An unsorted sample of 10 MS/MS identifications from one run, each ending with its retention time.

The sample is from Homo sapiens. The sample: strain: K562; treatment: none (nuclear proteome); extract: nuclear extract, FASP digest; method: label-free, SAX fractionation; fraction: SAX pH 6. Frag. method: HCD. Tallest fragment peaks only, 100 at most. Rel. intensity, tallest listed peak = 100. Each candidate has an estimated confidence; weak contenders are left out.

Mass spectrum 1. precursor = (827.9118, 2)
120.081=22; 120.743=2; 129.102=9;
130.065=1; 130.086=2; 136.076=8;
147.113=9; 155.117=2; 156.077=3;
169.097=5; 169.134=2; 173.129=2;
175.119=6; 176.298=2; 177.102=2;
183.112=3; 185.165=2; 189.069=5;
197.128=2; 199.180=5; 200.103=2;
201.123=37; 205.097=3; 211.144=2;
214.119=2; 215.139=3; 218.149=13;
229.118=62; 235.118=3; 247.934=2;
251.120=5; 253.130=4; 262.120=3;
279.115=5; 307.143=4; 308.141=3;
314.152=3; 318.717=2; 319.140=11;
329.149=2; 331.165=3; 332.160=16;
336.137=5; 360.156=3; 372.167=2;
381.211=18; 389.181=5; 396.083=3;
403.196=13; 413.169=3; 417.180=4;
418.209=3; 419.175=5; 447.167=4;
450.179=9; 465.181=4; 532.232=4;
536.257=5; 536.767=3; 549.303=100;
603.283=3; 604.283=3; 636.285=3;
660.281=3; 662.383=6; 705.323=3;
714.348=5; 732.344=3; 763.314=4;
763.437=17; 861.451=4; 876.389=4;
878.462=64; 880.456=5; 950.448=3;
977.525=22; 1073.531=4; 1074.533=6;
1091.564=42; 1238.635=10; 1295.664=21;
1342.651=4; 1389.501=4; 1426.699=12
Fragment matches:
ion	m/z
y_1+ +K	147.11
y_2+ +A	218.15
y_3+ +Y	381.21
y_5+ +PA	549.30
y_6+ +L	662.38
y_7+ +T	763.44
y_8+ +D	878.46
y_9+ +V	977.53
y_10+ +N	1091.56
y_11+ +F	1238.64
y_12+ +G	1295.66
y_13+ +M	1426.70
b_2+ +VE	229.12
b_3+ +M	360.16
b_4+ +G	417.18
y_1-H2O+	129.10
y_1-NH3+	130.09
y_10-NH3+	1074.53
b_6-H2O+	660.28
a_2+	201.12
a_3+	332.16
a_4+	389.18
internal-PA	169.10
internal-GF-CO	177.10
internal-MG	189.07
internal-TL-H2O	197.13
internal-GF	205.10
internal-LP	211.14
internal-NV	214.12
internal-TL	215.14
internal-FN	262.12
internal-GFN	319.14
internal-MGF	336.14
internal-PAYA	403.20
internal-GFNV	418.21
internal-MGFN	450.18
internal-EMGF	465.18
imm. F	120.08
imm. Y	136.08
Proposed peptides:
1. VEMGFNVDTLPAYAK (very strong)
Elution time: 156.2 minutes

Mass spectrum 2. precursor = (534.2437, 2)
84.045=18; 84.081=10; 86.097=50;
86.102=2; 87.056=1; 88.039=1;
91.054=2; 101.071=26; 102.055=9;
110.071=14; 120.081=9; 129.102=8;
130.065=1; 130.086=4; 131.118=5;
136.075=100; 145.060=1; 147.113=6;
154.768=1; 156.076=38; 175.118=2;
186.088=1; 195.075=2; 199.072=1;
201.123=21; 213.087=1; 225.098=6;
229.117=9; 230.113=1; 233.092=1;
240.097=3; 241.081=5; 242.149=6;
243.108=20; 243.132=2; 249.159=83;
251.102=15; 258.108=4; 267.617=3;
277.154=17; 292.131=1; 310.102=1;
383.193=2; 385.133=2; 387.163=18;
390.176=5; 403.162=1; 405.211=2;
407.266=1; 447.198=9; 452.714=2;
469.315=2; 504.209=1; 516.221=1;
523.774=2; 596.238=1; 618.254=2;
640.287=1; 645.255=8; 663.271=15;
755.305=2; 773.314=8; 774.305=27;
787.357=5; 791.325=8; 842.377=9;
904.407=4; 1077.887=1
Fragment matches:
ion	m/z
y_1+ +H	156.08
y_2+ +S	243.11
y_3+ +F	390.18
y_4+ +G	447.20
y_5++ +S	267.62
y_6+ +E	663.27
y_7+ +Q	791.33
y_8+ +L	904.41
y_8++	452.71
b_2+ +YL	277.15
b_3+ +Q	405.21
y_2-H2O+	225.10
y_5-H2O+	516.22
y_6-H2O+	645.26
y_7-H2O+	773.31
y_7-NH3+	774.31
y_7-H2O++	387.16
a_2+	249.16
internal-SG	145.06
internal-QE-CO	230.11
internal-QE-H2O	240.10
internal-LQ	242.15
internal-QE	258.11
internal-SGF	292.13
imm. E-H2O	84.05
imm. L/I	86.10
imm. Q	101.07
imm. E	102.06
imm. H	110.07
imm. F	120.08
imm. Y	136.08
Proposed peptides:
1. YLQESGFSH (very strong)
Elution time: 35.7 minutes

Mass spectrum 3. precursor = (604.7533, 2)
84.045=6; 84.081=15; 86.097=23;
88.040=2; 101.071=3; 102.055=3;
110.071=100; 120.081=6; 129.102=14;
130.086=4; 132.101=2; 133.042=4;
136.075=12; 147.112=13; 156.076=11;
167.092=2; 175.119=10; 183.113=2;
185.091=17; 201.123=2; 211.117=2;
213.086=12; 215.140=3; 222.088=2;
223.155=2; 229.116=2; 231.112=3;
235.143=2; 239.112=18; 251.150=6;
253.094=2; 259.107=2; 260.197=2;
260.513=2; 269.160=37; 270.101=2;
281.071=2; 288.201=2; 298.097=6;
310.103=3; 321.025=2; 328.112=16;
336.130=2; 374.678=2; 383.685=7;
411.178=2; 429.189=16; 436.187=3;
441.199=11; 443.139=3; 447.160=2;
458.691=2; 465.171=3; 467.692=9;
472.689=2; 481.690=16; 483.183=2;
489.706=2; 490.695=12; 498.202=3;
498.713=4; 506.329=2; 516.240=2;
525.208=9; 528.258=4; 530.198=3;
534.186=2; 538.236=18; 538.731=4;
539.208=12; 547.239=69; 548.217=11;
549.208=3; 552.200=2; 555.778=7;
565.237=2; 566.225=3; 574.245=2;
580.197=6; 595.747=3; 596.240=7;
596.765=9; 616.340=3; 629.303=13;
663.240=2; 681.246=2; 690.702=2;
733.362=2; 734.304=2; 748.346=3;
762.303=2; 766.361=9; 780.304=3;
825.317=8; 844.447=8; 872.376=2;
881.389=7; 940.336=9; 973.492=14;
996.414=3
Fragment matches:
ion	m/z
y_1+ +L	132.10
y_2+ +H	269.16
y_3+ +C(cam)	429.19
y_4+ +V	528.26
y_5+ +T	629.30
y_6+ +H	766.36
y_6++	383.69
y_7+ +D	881.39
y_7++	441.20
y_8+ +D	996.41
y_8++	498.71
y_9++ +P	547.24
b_2+ +DP	213.09
b_3+ +D	328.11
b_4+ +D	443.14
b_5+ +H	580.20
b_6+ +T	681.25
b_7+ +V	780.30
b_8+ +C(cam)	940.34
b_9++ +H	539.21
y_2-H2O+	251.15
y_3-H2O+	411.18
y_6-H2O+	748.35
y_6-H2O++	374.68
y_8-H2O++	489.71
y_9-H2O++	538.24
b_3-H2O+	310.10
b_6-H2O+	663.24
b_7-H2O+	762.30
b_9-H2O++	530.20
a_1+	88.04
a_2+	185.09
a_5+	552.20
precursor-H2O++	595.75
precursor-NH3++	596.24
internal-TV-H2O	183.11
internal-TV	201.12
internal-HT-CO	211.12
internal-HT	239.11
internal-DH	253.09
internal-C(cam)H-CO	270.10
internal-C(cam)H	298.10
internal-PDDH	465.17
imm. L/I	86.10
imm. H	110.07
imm. C(cam)	133.04
Proposed peptides:
1. DPDDHTVC(cam)HL (very strong)
Elution time: 25.6 minutes

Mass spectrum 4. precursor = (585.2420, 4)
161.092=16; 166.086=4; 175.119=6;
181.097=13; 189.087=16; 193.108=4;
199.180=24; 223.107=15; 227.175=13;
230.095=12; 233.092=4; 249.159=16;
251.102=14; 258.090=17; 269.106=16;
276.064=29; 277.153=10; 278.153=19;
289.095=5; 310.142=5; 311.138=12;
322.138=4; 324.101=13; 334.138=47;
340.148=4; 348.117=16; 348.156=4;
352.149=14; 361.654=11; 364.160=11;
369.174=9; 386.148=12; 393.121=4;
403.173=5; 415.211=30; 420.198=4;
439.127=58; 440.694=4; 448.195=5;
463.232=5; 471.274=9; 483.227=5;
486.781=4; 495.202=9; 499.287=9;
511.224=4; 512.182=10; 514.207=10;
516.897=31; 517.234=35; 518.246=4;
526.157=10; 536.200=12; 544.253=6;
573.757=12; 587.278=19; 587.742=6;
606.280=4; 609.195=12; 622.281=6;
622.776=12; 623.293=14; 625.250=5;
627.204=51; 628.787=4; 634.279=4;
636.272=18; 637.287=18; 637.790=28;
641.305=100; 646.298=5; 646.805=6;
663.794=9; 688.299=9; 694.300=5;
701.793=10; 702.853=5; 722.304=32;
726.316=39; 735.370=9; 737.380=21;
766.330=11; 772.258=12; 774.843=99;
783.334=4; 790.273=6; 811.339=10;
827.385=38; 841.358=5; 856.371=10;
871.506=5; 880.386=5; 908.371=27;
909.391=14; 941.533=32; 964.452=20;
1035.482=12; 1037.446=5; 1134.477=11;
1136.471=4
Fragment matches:
ion	m/z
y_2+ +MK	278.15
y_3+ +H	415.21
y_4+ +E	544.25
y_5+ +P	641.31
y_6+ +W	827.39
y_7+ +H	964.45
y_8+ +A	1035.48
y_8++	518.25
y_10++ +QQ	646.30
y_11++ +C(cam)	726.32
y_12++ +P	774.84
y_12+++	516.90
y_13++ +Y	856.37
b_2+ +TS	189.09
b_3+ +Y	352.15
b_4+ +C(cam)	512.18
b_5+ +D	627.20
b_6+ +Y	790.27
y_5-H2O+	623.29
y_9-NH3++	573.76
y_10-NH3++	637.79
y_12-NH3++	766.33
b_3-H2O+	334.14
b_5-H2O+	609.20
b_6-H2O+	772.26
a_2+	161.09
internal-SY-CO	223.11
internal-PC(cam)-CO	230.10
internal-SY-H2O	233.09
internal-SY	251.10
internal-PC(cam)	258.09
internal-HM	269.11
internal-C(cam)D	276.06
internal-C(cam)Q	289.10
internal-YC(cam)	324.10
internal-PEH	364.16
internal-PC(cam)Q	386.15
internal-YC(cam)D	439.13
internal-PEHM	495.20
internal-PC(cam)QQ	514.21
internal-SYC(cam)D	526.16
internal-PC(cam)QQAH	722.30
y_12+++ isotope	517.23
y_10++ isotope	646.81
Proposed peptides:
1. TSYC(cam)DYPC(cam)QQAHWPEHMK (very strong)
Elution time: 67.5 minutes

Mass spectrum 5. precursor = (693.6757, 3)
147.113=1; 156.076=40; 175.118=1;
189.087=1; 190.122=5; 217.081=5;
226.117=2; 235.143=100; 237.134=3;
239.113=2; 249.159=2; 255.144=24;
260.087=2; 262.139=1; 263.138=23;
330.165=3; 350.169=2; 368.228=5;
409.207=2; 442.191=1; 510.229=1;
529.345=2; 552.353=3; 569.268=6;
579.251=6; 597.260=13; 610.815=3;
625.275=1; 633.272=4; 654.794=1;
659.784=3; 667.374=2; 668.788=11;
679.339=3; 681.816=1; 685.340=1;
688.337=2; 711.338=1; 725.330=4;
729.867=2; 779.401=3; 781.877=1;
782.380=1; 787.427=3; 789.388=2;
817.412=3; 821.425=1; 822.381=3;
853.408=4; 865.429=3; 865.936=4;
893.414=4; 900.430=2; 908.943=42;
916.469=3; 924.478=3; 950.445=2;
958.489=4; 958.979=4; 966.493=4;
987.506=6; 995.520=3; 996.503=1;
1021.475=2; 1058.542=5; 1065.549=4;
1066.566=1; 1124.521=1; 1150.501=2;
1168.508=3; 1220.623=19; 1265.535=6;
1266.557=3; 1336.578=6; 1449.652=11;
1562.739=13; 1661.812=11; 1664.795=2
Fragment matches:
ion	m/z
y_1+ +H	156.08
y_2+ +V	255.14
y_3+ +I	368.23
y_5+ +AL	552.35
y_6+ +D	667.37
y_9+ +GAE	924.48
y_10+ +A	995.52
y_12+ +PQ	1220.62
y_12++	610.82
y_13++ +H	679.34
y_14++ +T	729.87
y_15++ +V	779.40
y_17++ +GD	865.43
y_18++ +S	908.94
b_2+ +YV	263.14
b_3+ +S	350.17
y_2-H2O+	237.13
y_18-NH3++	900.43
b_11-H2O++	569.27
b_13-NH3+	1266.56
a_2+	235.14
internal-PQ	226.12
internal-TH	239.11
internal-SGD	260.09
y_17++ isotope	865.94
Proposed peptides:
1. YVSGDVTHPQAGAEDALIVH (very strong)
Elution time: 91.0 minutes

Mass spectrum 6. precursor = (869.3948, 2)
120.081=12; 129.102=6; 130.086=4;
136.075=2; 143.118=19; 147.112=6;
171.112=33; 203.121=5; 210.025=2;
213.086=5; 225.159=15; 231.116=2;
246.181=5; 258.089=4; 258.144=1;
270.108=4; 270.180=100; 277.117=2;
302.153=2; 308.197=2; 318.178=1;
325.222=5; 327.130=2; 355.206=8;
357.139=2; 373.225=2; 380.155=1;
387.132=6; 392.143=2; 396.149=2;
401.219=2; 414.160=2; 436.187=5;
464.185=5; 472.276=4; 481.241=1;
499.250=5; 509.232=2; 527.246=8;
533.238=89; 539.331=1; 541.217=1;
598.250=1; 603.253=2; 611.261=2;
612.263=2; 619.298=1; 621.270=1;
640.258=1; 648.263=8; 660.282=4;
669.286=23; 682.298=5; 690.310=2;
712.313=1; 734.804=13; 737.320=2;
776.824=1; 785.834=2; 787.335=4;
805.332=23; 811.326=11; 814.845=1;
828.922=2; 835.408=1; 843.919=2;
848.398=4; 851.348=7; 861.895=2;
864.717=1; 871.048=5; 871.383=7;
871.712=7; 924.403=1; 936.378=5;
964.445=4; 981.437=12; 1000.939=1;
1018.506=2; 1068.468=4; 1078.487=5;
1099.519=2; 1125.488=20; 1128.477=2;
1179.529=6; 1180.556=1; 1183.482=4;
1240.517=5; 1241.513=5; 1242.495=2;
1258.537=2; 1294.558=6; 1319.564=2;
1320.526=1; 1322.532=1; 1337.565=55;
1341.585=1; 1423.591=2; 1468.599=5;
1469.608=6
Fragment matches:
ion	m/z
y_1+ +K	147.11
y_3+ +C(cam)E	436.19
y_4+ +P	533.24
y_5+ +D	648.26
y_6+ +Y	811.33
y_7+ +I	924.40
y_8+ +G	981.44
y_9+ +S	1068.47
y_10+ +G	1125.49
y_11+ +D	1240.52
y_12+ +P	1337.57
y_12++	669.29
y_13+ +M	1468.60
y_13++	734.80
b_2+ +GI	171.11
b_3+ +V	270.18
b_4+ +M	401.22
y_1-H2O+	129.10
y_1-NH3+	130.09
y_2-H2O+	258.14
y_12-H2O+	1319.56
y_12-NH3+	1320.53
y_12-H2O++	660.28
a_2+	143.12
a_4+	373.23
internal-VM-CO	203.12
internal-PD	213.09
internal-VM	231.12
internal-PC(cam)	258.09
internal-PDG	270.11
internal-PDGS	357.14
internal-PC(cam)E	387.13
internal-PDGSG	414.16
internal-PDGSGI	527.25
imm. Y	136.08
y_11+ isotope	1241.51
y_13+ isotope	1469.61
Proposed peptides:
1. GIVMPDGSGIYDPC(cam)EK (very strong)
Elution time: 119.5 minutes

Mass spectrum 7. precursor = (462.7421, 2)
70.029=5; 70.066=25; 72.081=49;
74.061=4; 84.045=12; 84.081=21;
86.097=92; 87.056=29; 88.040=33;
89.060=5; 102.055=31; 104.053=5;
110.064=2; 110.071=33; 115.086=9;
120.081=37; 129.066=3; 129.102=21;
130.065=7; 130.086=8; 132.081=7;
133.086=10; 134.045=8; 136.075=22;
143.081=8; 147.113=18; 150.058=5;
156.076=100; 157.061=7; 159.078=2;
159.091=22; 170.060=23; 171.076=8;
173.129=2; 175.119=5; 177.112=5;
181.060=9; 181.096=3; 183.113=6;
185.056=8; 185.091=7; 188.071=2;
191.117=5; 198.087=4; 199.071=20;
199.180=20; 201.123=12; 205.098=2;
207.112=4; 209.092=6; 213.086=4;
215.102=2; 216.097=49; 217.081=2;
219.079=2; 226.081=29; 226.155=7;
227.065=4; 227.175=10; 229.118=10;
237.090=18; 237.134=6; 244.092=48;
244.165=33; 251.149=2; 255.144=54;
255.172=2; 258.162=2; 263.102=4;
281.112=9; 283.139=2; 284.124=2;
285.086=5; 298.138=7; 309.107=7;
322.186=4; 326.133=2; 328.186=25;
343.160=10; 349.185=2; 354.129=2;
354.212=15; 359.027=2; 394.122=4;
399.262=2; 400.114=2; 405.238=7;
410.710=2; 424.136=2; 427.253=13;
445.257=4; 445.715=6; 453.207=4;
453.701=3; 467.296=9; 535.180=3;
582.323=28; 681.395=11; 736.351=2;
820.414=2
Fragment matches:
ion	m/z
y_1+ +H	156.08
y_2+ +V	255.14
y_3+ +V	354.21
y_4+ +L	467.30
y_5+ +D	582.32
y_6+ +V	681.40
b_2+ +NE	244.09
b_3+ +V	343.16
y_2-H2O+	237.13
b_2-H2O+	226.08
b_2-NH3+	227.07
b_3-NH3+	326.13
a_1+	87.06
a_2+	216.10
internal-EV-CO	201.12
internal-VD	215.10
internal-EV	229.12
internal-VDL	328.19
internal-VDLV	427.25
imm. V	72.08
imm. E-H2O	84.05
imm. L/I	86.10
imm. D	88.04
imm. E	102.06
imm. H	110.07
Proposed peptides:
1. NEVDLVVH (very strong)
Elution time: 52.6 minutes

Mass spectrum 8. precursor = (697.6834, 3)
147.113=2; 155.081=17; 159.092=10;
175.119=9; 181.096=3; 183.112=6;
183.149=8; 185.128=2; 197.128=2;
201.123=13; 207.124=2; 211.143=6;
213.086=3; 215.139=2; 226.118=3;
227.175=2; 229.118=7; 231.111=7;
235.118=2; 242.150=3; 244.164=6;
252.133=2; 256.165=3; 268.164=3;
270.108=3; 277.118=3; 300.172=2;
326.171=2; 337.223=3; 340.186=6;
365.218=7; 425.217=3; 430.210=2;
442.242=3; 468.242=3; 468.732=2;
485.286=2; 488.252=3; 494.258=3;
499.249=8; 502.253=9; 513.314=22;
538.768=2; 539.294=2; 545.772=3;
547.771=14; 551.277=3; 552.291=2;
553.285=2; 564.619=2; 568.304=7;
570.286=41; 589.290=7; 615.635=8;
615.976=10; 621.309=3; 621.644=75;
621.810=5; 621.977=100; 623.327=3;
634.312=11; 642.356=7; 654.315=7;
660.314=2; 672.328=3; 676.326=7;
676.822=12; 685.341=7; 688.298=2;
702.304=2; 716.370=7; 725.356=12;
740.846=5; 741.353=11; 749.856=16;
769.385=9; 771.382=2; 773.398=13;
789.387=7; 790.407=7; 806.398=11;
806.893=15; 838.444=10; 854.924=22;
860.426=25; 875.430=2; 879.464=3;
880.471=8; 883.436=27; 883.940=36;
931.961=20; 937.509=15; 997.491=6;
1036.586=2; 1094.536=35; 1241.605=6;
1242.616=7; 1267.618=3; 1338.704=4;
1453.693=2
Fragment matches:
ion	m/z
y_1+ +R	175.12
y_4+ +PQL	513.31
y_5+ +E	642.36
y_6+ +M	773.40
y_7+ +S	860.43
y_8++ +H	499.25
y_9++ +P	547.77
y_10+ +F	1241.61
y_10++	621.31
y_11++ +Q	685.34
y_12++ +E	749.86
y_13++ +L	806.40
y_14++ +P	854.92
y_15++ +G	883.44
y_15+++	589.29
y_16++ +P	931.96
y_16+++	621.64
b_2+ +LD	229.12
b_3+ +P	326.17
b_9+	997.49
b_10+ +P	1094.54
y_9-H2O++	538.77
y_11-H2O++	676.33
y_11-NH3++	676.82
y_12-H2O++	740.85
y_12-NH3++	741.35
a_2+	201.12
internal-PGP	252.13
internal-GPL	268.16
internal-DPG	270.11
internal-PLE	340.19
internal-PGPL	365.22
internal-PLEQ	468.24
internal-PGPLE	494.26
y_16+++ isotope	621.98
y_13++ isotope	806.89
y_15++ isotope	883.94
y_10+ isotope	1242.62
Proposed peptides:
1. LDPGPLEQFPHSMEPQLR (very strong)
Elution time: 150.5 minutes

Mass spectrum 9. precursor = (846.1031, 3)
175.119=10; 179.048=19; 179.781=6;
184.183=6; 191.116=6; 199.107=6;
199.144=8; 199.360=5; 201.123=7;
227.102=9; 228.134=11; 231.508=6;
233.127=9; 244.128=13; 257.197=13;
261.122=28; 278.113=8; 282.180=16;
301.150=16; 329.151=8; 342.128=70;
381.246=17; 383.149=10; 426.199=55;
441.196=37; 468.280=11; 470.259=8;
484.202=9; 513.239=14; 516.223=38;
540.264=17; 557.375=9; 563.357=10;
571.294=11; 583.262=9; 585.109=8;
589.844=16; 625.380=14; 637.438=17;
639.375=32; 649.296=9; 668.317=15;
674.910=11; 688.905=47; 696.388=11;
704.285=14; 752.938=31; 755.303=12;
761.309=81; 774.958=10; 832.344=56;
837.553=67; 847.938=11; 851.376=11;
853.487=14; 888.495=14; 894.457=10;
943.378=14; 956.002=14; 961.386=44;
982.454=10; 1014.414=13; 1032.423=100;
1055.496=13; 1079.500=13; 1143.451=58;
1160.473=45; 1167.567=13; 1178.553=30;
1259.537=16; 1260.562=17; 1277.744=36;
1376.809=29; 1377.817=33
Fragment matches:
ion	m/z
y_1+ +C(cam)	179.05
y_2+ +V	278.11
y_4+ +HT	516.22
y_6+ +GM	704.29
y_7+ +G	761.31
y_8+ +A	832.34
y_9+ +E	961.39
y_10+ +A	1032.42
y_11+ +Q	1160.47
y_12+ +V	1259.54
b_2+ +KK	257.20
b_6+	637.44
b_8+ +SI	837.55
b_11++ +PED	589.84
b_12+ +V	1277.74
b_12++	639.38
b_13+ +V	1376.81
b_13++	688.91
b_14++ +Q	752.94
b_17++ +AEA	888.50
y_9-H2O+	943.38
y_10-H2O+	1014.41
y_11-NH3+	1143.45
internal-PE-CO	199.11
internal-VV	199.14
internal-SI	201.12
internal-PE	227.10
internal-VQ	228.13
internal-PAL	282.18
internal-PED	342.13
internal-PALV	381.25
internal-GGMH	383.15
internal-PEDV	441.20
internal-PALVS	468.28
internal-PEDVV	540.26
b_13+ isotope	1377.82
Proposed peptides:
1. KKPALVSIPEDVVQAEAGGMHTVC(cam) (very strong)
Elution time: 150.5 minutes

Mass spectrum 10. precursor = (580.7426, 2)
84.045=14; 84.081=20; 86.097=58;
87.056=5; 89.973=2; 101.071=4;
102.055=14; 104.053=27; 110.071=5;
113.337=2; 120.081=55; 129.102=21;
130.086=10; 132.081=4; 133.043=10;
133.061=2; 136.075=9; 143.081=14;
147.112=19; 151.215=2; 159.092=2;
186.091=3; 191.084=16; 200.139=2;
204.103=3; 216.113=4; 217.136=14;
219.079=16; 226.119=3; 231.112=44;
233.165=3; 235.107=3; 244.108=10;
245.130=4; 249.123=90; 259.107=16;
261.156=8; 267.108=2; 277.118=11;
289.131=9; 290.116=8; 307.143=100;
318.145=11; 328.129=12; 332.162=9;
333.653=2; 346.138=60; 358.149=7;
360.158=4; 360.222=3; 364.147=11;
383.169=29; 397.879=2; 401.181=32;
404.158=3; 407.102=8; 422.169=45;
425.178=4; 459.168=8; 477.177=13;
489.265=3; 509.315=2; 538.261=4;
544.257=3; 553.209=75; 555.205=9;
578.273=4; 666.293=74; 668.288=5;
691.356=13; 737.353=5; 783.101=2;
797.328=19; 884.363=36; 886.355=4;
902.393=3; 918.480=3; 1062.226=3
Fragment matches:
ion	m/z
y_1+ +K	147.11
y_2+ +C(cam)	307.14
y_3+ +D	422.17
y_4+ +M	553.21
y_5+ +I	666.29
y_5++	333.65
y_6+ +M	797.33
y_7+ +S	884.36
b_2+ +EF	277.12
b_3+ +S	364.15
y_1-H2O+	129.10
y_1-NH3+	130.09
y_2-H2O+	289.13
y_2-NH3+	290.12
y_3-H2O+	404.16
b_2-H2O+	259.11
b_3-H2O+	346.14
b_4-H2O+	477.18
a_1+	102.06
a_2+	249.12
internal-SM-CO	191.08
internal-MI-CO	217.14
internal-SM	219.08
internal-FS	235.11
internal-MI	245.13
internal-SMI	332.16
internal-IMD	360.16
internal-MDC(cam)	407.10
imm. E-H2O	84.05
imm. K-NH3	84.08
imm. L/I	86.10
imm. M	104.05
imm. F	120.08
imm. C(cam)	133.04
Proposed peptides:
1. EFSMIMDC(cam)K (very strong)
Elution time: 89.3 minutes